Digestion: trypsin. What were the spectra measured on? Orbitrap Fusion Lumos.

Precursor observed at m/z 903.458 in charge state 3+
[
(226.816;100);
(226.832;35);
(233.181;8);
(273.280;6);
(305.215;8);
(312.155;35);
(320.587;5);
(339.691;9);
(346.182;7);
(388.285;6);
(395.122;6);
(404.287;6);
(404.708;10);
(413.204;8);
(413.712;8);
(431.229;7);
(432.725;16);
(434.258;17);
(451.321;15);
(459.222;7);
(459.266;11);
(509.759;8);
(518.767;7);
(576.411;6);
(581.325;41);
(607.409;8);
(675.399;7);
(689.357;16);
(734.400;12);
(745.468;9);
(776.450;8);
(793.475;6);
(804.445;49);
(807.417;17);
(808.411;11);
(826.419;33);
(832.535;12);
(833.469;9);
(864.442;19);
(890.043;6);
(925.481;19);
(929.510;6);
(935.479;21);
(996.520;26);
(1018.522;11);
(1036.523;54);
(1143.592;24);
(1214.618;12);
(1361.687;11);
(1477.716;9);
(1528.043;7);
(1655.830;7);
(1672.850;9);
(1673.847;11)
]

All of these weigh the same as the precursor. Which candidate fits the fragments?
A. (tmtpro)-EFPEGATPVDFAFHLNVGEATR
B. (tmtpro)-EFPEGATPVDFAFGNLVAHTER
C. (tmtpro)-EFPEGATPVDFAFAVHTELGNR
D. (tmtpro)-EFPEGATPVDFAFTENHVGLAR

(tmtpro)-EFPEGATPVDFAFAVHTELGNR, choice C. Matched b and y fragment ions: 11 for A, 11 for B, 17 for C and 11 for D.

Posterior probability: 99%
Peak annotations:
m/z 305.215: tag ion
m/z 312.155: internal PVD
m/z 346.182: y3
m/z 404.708: y7-H2O^2
m/z 413.204: internal TPVD
m/z 413.712: y7^2
m/z 434.258: b1
m/z 459.222: internal PVDF
m/z 459.266: y4
m/z 581.325: b2
m/z 689.357: y6
m/z 807.417: b4
m/z 808.411: y7-H2O
m/z 826.419: y7
m/z 864.442: b5
m/z 925.481: y8
m/z 935.479: b6
m/z 996.520: y9
m/z 1018.522: b7-H2O
m/z 1036.523: b7
m/z 1143.592: y10
m/z 1214.618: y11
m/z 1361.687: y12
m/z 1655.830: y15-NH3
m/z 1672.850: y15
m/z 1673.847: y15 isotope